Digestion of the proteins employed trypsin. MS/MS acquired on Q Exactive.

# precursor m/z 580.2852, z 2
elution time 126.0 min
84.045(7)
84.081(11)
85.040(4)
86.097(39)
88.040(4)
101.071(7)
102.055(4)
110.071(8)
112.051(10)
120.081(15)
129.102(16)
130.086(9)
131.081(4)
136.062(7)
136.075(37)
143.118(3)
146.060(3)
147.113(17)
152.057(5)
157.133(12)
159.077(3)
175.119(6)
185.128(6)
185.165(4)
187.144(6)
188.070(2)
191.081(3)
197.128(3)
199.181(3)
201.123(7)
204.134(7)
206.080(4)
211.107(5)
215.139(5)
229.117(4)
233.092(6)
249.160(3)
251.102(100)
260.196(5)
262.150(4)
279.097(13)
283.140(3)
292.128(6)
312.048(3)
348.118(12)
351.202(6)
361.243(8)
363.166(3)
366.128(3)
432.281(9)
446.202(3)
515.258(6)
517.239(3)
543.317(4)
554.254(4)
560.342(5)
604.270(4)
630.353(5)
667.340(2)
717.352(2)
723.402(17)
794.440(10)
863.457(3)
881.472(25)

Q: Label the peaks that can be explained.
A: 84.05: immonium Q-NH3, 84.08: immonium K-NH3, 86.10: immonium L/I, 88.04: a1, 101.07: immonium Q, 129.10: y1-H2O, 130.09: y1-NH3, 131.08: SA-CO internal, 136.08: immonium Y, 147.11: y1, 159.08: SA internal, 187.14: TI-CO internal, 197.13: TI-H2O internal, 215.14: TI internal, 251.10: a2, 260.20: y2, 279.10: b2, 292.13: YQ internal, 348.12: b3-H2O, 361.24: y3, 363.17: AYQ internal, 366.13: b3, 432.28: y4, 543.32: y5-NH3, 560.34: y5, 723.40: y6, 794.44: y7, 863.46: y8-H2O, 881.47: y8

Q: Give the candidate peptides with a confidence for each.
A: DYSAYQATIK [99%]

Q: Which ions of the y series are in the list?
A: y1, y2, y3, y4, y5, y6, y7 and y8.

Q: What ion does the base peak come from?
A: m/z 251.102 is due to a2, that is, the first 2 residues (DY), charge 1+, minus CO.

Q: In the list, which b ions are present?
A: b2 and b3.

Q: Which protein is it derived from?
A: Keratin 15 (krt15, B0UYS0), residues 153 to 162.